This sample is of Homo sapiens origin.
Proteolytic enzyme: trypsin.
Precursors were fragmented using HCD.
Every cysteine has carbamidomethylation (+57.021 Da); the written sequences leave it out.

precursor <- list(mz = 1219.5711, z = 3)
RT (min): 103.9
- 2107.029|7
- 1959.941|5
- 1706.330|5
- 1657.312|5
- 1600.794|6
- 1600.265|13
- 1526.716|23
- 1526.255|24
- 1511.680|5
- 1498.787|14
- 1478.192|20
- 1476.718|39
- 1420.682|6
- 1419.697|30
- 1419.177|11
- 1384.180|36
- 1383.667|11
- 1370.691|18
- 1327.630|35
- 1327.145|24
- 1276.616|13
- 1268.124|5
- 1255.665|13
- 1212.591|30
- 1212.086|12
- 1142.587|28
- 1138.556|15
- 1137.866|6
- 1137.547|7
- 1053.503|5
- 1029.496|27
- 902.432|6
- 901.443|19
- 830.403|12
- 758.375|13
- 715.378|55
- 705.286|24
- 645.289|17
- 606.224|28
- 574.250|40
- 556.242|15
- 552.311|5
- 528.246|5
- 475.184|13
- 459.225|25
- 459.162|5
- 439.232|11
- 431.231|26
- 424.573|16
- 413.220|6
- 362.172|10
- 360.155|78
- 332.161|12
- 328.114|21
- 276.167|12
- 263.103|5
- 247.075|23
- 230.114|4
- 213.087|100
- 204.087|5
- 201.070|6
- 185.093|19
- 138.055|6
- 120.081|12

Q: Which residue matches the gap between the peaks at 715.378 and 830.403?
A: The spacing comes out at 115.025. That corresponds to aspartate (D), residue mass 115.027.

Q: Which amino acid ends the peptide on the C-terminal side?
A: That is arginine (R).

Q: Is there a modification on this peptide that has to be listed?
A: No, none to report.

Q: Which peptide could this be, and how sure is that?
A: MDPDFVDALTEFGIFSEEDKDIIQADYLYTR 0.99

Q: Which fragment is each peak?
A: 120.081 is immonium F, 185.093 is internal DP-CO, 213.087 is internal DP, 247.075 is b2, 263.103 is internal DF, 276.167 is y2, 328.114 is internal DPD, 360.155 is internal PDF, 362.172 is internal DFV, 439.232 is y3, 459.162 is b4, 459.225 is internal PDFV, 475.184 is internal DPDF, 552.311 is y4, 574.250 is internal PDFVD, 606.224 is b5, 645.289 is internal PDFVDA, 705.286 is b6, 715.378 is y5, 830.403 is y6, 901.443 is y7, 1029.496 is y8, 1053.503 is y17²⁺, 1137.547 is y29³⁺, 1138.556 is y19²⁺, 1142.587 is y9, 1212.086 is y20²⁺, 1212.591 is y20²⁺+i, 1255.665 is y10, 1276.616 is y21²⁺, 1327.145 is y22²⁺, 1370.691 is y11, 1383.667 is y23²⁺, 1384.180 is y23²⁺+i, 1419.177 is y24²⁺, 1476.718 is y25²⁺, 1498.787 is y12, 1526.255 is y26²⁺, 1657.312 is y28²⁺